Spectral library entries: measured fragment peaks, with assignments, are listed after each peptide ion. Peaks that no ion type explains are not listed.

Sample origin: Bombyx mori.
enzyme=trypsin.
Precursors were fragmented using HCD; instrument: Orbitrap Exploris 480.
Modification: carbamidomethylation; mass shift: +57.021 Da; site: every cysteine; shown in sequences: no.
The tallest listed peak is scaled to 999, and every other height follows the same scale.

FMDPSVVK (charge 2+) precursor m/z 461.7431
101.108 | 62 K immonium
104.054 | 38 M immonium
120.082 | 999 F immonium
129.103 | 413 y1-H2O
130.087 | 274 y1-NH3
147.114 | 600 y1
246.182 | 96 y2
251.123 | 306 a2
266.152 | 50 internal-PSV-H2O
284.163 | 93 internal-PSV
383.232 | 48 internal-PSVV
529.338 | 376 y5
644.366 | 126 y6
775.408 | 84 y7
Confidence: near certain, 99%

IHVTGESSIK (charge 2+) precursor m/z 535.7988
129.103 | 492 y1-H2O
130.087 | 276 y1-NH3
147.114 | 478 y1
159.078 | 51 internal-TG
201.125 | 49 internal-VT
209.141 | 219 internal-HV-CO
223.157 | 284 a2
237.136 | 235 internal-HV
240.136 | 55 internal-VTG-H2O
251.152 | 999 b2
258.147 | 49 internal-VTG
260.198 | 108 y2
288.122 | 47 internal-TGE
347.231 | 70 y3
350.221 | 245 b3
434.263 | 135 y4
470.252 | 68 y9-H2O^2+
479.256 | 459 y9^2+
620.326 | 197 y6
703.369 | 66 y7-H2O
721.378 | 649 y7
793.393 | 80 b8-H2O
802.435 | 74 y8-H2O
811.404 | 53 b8
820.447 | 779 y8
Confidence: near certain, 99%

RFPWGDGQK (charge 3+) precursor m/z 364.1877
120.082 | 958 F immonium
129.103 | 527 y1-H2O
130.087 | 269 y1-NH3
147.114 | 494 y1
159.093 | 341 W immonium
258.146 | 87 y2-NH3
276.184 | 316 a2
304.179 | 999 b2
332.198 | 245 y3
447.221 | 76 y4
504.246 | 351 y5
Confidence: near certain, 98%

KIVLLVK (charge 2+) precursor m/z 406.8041
86.097 | 562 L/I immonium
101.108 | 80 a1
129.103 | 999 y1-H2O
130.087 | 314 y1-NH3
147.114 | 466 y1
214.192 | 39 a2
225.160 | 58 b2-NH3
246.183 | 202 y2
324.230 | 50 b3-NH3
326.246 | 289 internal-IVL
359.268 | 90 y3
425.316 | 39 internal-VLLV
437.314 | 57 b4-NH3
439.331 | 54 internal-IVLL
454.342 | 48 b4
472.353 | 66 y4
567.426 | 31 b5
571.423 | 122 y5
684.504 | 45 y6
Confidence: near certain, 99%